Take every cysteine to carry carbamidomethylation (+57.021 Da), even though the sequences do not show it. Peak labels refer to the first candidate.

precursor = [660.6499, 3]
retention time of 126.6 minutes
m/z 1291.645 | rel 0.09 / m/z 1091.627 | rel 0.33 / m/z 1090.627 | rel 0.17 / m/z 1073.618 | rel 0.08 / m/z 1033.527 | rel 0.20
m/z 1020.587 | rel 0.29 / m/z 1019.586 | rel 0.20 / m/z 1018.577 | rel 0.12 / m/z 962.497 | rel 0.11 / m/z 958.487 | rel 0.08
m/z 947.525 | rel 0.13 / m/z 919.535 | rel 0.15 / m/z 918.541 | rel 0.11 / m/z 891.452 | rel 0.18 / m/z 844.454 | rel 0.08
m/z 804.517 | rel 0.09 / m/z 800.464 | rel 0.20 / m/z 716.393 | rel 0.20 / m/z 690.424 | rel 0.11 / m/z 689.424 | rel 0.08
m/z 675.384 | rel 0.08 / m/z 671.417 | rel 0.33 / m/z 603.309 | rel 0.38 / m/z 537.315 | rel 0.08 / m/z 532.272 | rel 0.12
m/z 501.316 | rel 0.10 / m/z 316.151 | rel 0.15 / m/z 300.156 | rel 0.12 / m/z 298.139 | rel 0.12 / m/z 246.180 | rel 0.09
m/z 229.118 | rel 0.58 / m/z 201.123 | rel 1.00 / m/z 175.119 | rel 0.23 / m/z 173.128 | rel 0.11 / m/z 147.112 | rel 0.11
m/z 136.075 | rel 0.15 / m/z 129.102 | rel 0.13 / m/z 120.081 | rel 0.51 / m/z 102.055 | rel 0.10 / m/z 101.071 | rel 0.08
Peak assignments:
- 175.119: y1 +R
- 532.272: y4 +ELD
- 603.309: y5 +A
- 716.393: y6 +L
- 844.454: y7 +Q
- 958.487: y8 +N
- 316.151: b3 +[+27.9949]-SSL
- 298.139: b3-H2O
- 101.071: Q immonium
- 102.055: E immonium
- 120.081: F immonium
What it could be:
1. [+27.9949]-SSLSSAQADFNQLAELDR [0.25]
2. S[+27.9949]SLSSAQADFNQLAELDR [0.05]
3. SS[+27.9949]LSSAQADFNQLAELDR [0.05]
4. another sequence or form [0.65]
Precursor neutral mass: 1978.928 Da

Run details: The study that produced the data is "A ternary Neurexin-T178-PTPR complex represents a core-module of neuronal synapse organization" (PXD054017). The study's record names Mus musculus and Rattus norvegicus. The sample: material: brain membrane fraction; treatment: none (input membranes); method: Q Exactive HF-X, HCD top25. Peptides were produced with trypsin as the protease. The experiment used HCD for fragmentation.